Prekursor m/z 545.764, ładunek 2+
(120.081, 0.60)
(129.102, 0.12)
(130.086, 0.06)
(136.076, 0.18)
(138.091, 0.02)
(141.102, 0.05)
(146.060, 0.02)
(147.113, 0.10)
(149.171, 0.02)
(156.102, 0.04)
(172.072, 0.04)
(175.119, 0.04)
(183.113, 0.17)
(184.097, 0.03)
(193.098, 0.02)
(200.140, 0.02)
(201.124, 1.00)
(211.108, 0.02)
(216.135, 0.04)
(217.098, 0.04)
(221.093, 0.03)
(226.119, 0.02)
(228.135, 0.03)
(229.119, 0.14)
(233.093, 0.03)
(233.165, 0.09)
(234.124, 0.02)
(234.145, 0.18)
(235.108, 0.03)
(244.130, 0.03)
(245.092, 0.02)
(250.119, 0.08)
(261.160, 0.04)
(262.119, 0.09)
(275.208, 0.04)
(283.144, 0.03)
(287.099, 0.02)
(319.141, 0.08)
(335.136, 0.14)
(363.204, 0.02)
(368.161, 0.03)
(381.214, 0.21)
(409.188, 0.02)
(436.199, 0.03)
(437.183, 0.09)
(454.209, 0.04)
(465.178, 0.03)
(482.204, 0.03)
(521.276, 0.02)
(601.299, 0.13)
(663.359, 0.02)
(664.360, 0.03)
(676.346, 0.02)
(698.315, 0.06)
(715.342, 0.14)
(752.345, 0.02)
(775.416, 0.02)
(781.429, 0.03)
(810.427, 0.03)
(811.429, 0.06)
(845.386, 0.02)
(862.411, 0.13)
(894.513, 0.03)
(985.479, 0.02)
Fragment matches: 147.113 = y_1, 234.145 = y_2, 381.214 = y_3, 601.299 = y_5, 715.342 = y_6, 862.411 = y_7, 229.119 = b_2, 129.102 = y_1-18, 130.086 = y_1-17, 216.135 = y_2-18, 363.204 = y_3-18, 698.315 = y_6-17, 845.386 = y_7-17, 211.108 = b_2-18, 201.124 = a_2, 172.072 = int NG, 193.098 = int GY-28, 217.098 = int FS-18, 221.093 = int GY, 233.165 = int LF-28, 234.124 = int FN-28, 235.108 = int FS, 261.160 = int LF, 262.119 = int FN, 319.141 = int FNG, 335.136 = int NGY, 368.161 = int GYF, 482.204 = int FNGY, 120.081 = imm. F, 136.076 = imm. Y
Possible sequences:
#1 DLFNGYFSK [confident]
Calculated mass: 1089.5131 Da; Explained intensity: 76%; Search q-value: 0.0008; Protein match: Adenylosuccinate lyase (purB, D5RBX9); Precursor neutral mass: 1089.513 Da; Residues the ladder does not order: D1-L2, G5-Y6

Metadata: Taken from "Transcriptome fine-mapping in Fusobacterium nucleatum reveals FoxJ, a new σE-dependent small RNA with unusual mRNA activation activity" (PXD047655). The sample was sourced from Fusobacterium nucleatum subsp. nucleatum ATCC 23726. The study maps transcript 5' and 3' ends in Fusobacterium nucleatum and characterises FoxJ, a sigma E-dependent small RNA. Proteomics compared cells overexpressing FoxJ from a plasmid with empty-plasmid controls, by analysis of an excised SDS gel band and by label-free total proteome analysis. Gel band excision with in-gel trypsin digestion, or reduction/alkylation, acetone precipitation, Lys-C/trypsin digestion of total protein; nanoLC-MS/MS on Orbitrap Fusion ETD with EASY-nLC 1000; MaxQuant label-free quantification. The sample: strain: ATCC 23726; material: cells; genome: NZ_CP028109.1. The peptides come from proteins digested with trypsin. MS2 spectra: HCD, acquired on Orbitrap Fusion.